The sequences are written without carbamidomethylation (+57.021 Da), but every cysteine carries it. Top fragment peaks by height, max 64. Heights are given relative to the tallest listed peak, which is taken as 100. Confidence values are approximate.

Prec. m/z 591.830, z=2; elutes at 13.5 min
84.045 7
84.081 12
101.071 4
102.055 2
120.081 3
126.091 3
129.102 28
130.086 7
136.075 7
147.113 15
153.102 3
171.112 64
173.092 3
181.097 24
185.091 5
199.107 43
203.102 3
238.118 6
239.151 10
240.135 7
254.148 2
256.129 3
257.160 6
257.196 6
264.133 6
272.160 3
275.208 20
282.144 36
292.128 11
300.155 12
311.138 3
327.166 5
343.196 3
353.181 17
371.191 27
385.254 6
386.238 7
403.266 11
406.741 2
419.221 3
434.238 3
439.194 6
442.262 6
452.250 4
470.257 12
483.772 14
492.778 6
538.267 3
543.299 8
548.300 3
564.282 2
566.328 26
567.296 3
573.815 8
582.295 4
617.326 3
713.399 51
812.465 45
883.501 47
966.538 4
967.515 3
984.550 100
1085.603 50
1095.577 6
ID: PTTAVFYQKK
Match probability: 99%
Runners-up: none
Chemical formula: C56H87N13O15 | Matched intensity: 91% | Backbone bonds with an ion: 9 of 9 | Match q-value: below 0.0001 | Protein: APP protein (app, Q50JB7) | Taxon: Sordaria macrospora | Observed mass: 1181.645 Da | Termini: one end was not made by the enzyme | Order not shown by the fragments: none
Explained peaks: 84.045 immonium Q-NH3, 84.081 immonium K-NH3, 101.071 immonium Q, 120.081 immonium F, 129.102 y1-H2O, 130.086 y1-NH3, 136.075 immonium Y, 147.113 y1, 171.112 a2, 173.092 internal TA, 181.097 b2-H2O, 185.091 internal TT-H2O, 199.107 b2, 203.102 internal TT, 257.160 internal QK, 257.196 y2-H2O, 264.133 internal YQ-CO, 272.160 a3, 275.208 y2, 282.144 b3-H2O, 292.128 internal YQ, 300.155 b3, 311.138 internal FY, 343.196 a4, 353.181 b4-H2O, 371.191 b4, 385.254 y3-H2O, 386.238 y3-NH3, 403.266 y3, 406.741 y6²⁺, 439.194 internal FYQ, 442.262 a5, 452.250 b5-H2O, 470.257 b5, 483.772 y8-H2O²⁺, 492.778 y8²⁺, 538.267 internal VFYQ, 543.299 y9²⁺, 566.328 y4, 617.326 b6, 713.399 y5, 812.465 y6, 883.501 y7, 966.538 y8-H2O, 967.515 y8-NH3, 984.550 y8, 1085.603 y9

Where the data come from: The sample is from Sordaria macrospora. Sample details: strain: R19027 (wild type); genotype: wild type; genome: PRJNA391581; material: mycelium; time: 7 days; medium: BMM liquid medium; method: trypsin digestion, pH 8. The peptides come from proteins digested with trypsin.